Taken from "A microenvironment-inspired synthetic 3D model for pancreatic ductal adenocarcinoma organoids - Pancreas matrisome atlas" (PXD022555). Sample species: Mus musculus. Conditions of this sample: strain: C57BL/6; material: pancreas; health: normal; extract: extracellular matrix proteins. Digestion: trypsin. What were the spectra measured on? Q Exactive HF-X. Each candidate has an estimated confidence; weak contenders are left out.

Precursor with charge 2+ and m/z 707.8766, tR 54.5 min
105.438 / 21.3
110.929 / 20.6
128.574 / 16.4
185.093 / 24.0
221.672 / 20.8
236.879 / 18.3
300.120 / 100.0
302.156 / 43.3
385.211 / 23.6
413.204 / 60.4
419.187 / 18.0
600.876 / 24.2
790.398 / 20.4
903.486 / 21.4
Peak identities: 790.40 [y7] | 903.49 [y8 +L] | 185.09 [b2 +[+27.9949]-GV] | 300.12 [b3 +D] | 413.20 [b4 +L] | 385.21 [a4]
Leading candidate: [+27.9949]-GVDLVLNSLAEEK 40%; else none of these 60%